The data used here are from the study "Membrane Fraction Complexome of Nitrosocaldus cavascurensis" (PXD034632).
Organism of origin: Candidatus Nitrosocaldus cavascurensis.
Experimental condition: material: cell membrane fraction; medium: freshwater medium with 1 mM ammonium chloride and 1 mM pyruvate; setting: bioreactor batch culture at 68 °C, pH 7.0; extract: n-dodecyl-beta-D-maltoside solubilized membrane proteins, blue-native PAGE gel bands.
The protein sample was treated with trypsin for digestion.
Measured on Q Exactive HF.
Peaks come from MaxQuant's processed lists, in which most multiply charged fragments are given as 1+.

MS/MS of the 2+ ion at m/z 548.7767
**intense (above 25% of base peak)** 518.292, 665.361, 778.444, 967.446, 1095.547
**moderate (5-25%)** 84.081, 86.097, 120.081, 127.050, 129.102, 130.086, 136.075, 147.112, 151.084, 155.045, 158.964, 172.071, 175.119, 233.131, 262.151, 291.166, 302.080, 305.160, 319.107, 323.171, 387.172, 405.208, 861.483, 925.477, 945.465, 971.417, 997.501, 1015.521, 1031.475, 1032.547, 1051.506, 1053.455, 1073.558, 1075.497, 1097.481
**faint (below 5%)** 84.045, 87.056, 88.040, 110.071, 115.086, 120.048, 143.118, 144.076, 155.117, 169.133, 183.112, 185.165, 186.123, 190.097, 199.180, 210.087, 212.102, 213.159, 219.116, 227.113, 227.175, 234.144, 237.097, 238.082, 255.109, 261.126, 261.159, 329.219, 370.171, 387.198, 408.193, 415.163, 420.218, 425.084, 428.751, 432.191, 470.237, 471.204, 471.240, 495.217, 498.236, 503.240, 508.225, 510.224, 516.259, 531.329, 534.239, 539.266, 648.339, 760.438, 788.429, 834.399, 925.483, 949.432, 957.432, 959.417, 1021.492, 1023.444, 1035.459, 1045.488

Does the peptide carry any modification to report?
Yes, specifically oxidation on M3.

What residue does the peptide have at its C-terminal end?
Lysine, symbol K.

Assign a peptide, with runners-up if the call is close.
1. GNM(ox)LFLNGSK (almost certain)

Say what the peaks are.
m/z 147.112: y1
m/z 234.144: y2
m/z 291.166: y3
m/z 405.208: y4
m/z 518.292: y5
m/z 665.361: y6
m/z 778.444: y7
m/z 925.483: y8
m/z 172.071: b2
m/z 319.107: b3
m/z 432.191: b4
m/z 129.102: y1-H2O
m/z 130.086: y1-NH3
m/z 387.198: y4-H2O
m/z 648.339: y6-NH3
m/z 760.438: y7-H2O
m/z 861.483: y8-CH4SO
m/z 155.045: b2-NH3
m/z 255.109: b3-CH4SO
m/z 302.080: b3-NH3
m/z 415.163: b4-NH3
m/z 144.076: a2
m/z 408.193: internal M(ox)LF
m/z 84.081: Imm-K-NH3
m/z 86.097: Imm-L/I
m/z 87.056: Imm-N
m/z 120.081: Imm-F

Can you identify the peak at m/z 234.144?
m/z 234.144 represents y2, namely the last 2 residues (SK), charge 1+.

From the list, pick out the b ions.
b2, b3 and b4.

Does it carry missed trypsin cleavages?
No.